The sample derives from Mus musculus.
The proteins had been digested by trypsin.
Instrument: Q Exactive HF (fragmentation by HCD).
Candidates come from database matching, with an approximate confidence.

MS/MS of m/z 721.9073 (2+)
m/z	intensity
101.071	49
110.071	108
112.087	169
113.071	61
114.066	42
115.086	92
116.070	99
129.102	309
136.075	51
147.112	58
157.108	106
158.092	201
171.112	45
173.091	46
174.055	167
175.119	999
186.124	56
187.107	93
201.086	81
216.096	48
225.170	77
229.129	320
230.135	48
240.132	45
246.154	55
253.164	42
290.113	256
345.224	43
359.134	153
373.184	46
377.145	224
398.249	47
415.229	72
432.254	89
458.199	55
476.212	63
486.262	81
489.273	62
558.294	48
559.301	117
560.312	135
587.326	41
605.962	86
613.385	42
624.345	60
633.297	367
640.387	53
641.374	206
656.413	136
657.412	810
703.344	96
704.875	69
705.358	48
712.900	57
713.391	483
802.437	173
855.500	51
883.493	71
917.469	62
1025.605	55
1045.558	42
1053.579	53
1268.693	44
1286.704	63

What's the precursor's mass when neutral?
First m/z − 1.00728, then × 2: 1441.800 Da.

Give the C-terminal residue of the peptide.
Residue: arginine (R).

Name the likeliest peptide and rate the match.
{"RLQKDLEGLSQR": "99%"}

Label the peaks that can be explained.
* 175.12 = y1
* 713.39 = prec-NH3^2
* 641.37 = b5
* 158.09 = y1-NH3
* 802.44 = y7
* 112.09 = immonium R-NH3
* 560.31 = y5
* 157.11 = y1-H2O
* 486.26 = y4-NH3
* 883.49 = b7
* 1286.70 = y11
* 917.47 = y8
* 624.35 = b5-NH3
* 712.90 = prec-H2O^2
* 855.50 = a7
* 101.07 = immonium Q
* 398.25 = b3
* 373.18 = y3-NH3
* 1268.69 = b11
* 1045.56 = y9
* 253.16 = b2-NH3
* 587.33 = y10^2